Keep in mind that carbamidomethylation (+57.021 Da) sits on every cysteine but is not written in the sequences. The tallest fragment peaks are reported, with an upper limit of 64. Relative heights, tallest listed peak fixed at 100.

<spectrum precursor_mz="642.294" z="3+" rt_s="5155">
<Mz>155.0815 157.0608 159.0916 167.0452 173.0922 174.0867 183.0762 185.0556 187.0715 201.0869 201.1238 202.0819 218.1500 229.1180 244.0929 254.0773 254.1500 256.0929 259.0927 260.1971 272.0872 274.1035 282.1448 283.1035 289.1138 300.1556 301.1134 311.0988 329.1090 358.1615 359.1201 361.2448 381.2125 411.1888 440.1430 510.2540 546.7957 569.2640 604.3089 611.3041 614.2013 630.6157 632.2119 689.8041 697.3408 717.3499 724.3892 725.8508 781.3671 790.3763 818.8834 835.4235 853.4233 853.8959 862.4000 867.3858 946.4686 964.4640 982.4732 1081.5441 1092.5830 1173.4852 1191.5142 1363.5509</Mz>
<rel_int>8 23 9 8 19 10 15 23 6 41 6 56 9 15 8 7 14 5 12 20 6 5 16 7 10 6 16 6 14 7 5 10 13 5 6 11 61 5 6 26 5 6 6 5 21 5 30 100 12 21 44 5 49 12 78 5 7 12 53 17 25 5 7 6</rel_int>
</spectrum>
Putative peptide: SNSGEGGEDPERYWTIK
P(correct): 0.99
Modifications: none
Chemical formula: C82H121N23O31
Share of listed intensity explained: 52%
From protein: Glutamate synthase [NADPH] large chain (gltB, O67512)
Location: 902-918
Species: Aquifex aeolicus
Order not fixed by the main ion series: S1-N2, G7-E8, P10-W14, I16-K17
Fragment matches: y2 +IK 260.1971 | y3 +T 361.2448 | y8 1092.5830 | y8++ 546.7957 | y9++ +D 604.3089 | y11++ +GE 697.3408 | y12++ +G 725.8508 | y13++ +E 790.3763 | y14++ +G 818.8834 | y15++ +S 862.4000 | b2 +SN 202.0819 | b3 +S 289.1138 | y13-H2O++ 781.3671 | b2-NH3 185.0556 | b3-NH3 272.0872 | b4-NH3 329.1090 | a2 174.0867 | internal GE 187.0715 | internal GEG 244.0929 | internal SGE-H2O 256.0929 | internal SGE 274.1035 | internal GEGG 301.1134 | internal GGED 359.1201 | imm. W 159.0916

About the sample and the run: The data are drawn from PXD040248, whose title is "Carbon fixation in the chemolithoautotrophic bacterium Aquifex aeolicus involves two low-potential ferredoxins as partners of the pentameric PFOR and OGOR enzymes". Biological source: Aquifex aeolicus. Protease: trypsin. Note that the data were acquired on Q Exactive with HCD fragmentation.